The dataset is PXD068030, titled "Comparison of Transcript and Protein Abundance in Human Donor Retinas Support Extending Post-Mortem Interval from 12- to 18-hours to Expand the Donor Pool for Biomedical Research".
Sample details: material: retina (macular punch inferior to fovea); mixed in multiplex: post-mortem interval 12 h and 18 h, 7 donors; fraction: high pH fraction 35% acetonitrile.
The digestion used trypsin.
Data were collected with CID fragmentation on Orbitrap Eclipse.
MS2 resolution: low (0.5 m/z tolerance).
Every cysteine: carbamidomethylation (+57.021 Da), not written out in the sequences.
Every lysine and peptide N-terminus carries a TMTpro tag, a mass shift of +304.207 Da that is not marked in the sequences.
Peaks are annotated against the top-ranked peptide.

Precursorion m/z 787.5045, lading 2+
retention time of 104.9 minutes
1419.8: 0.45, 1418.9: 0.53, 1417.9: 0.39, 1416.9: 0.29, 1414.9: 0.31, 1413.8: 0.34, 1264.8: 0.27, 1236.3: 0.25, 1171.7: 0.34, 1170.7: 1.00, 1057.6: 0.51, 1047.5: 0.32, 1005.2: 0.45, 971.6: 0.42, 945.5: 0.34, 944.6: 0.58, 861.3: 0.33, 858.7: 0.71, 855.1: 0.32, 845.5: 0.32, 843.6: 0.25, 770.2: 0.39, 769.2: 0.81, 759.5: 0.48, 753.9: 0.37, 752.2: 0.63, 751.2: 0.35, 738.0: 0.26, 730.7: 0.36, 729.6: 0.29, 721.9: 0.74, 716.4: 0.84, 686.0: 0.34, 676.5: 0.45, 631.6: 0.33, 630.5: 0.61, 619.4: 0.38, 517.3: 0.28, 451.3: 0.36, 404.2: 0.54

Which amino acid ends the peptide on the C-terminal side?
Arginine, symbol R.

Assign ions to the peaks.
y6 (716.4), y7 +E (845.5), y8 +V (944.6), y9 +L (1057.6), y10 +L (1170.7), b1 +V (404.2), b2 +L (517.3), b3 +L (630.5), b4 +V (729.6), b5 +E (858.7), b6 +L (971.6), b3 isotope (631.6), y8 isotope (945.5), y10 isotope (1171.7)

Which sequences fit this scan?
- VLLVELPAFLR	99%

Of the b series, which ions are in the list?
b1, b2, b3, b4, b5 and b6.

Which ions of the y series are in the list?
y6, y7, y8, y9 and y10.

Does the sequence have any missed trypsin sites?
No missed cleavages.